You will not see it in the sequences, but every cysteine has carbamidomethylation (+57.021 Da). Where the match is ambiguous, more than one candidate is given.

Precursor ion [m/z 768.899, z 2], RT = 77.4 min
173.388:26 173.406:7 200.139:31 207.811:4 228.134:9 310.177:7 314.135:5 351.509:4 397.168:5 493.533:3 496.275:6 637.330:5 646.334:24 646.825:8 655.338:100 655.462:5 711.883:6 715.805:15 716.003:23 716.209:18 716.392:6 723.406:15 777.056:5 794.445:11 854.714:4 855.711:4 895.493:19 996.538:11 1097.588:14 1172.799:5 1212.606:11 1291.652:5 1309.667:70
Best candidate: unknown
Measured neutral mass: 1535.783 Da

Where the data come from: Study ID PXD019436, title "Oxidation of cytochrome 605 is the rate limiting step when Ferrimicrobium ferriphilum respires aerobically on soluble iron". The sample derives from Ferrimicrobium acidiphilum DSM 19497. Conditions of this sample: run type: fraction series; strain: DSM 19497; material: cells; fraction: basic reverse phase fraction 07. Proteolysis was carried out with trypsin. How were the spectra acquired? On Orbitrap Fusion, using HCD.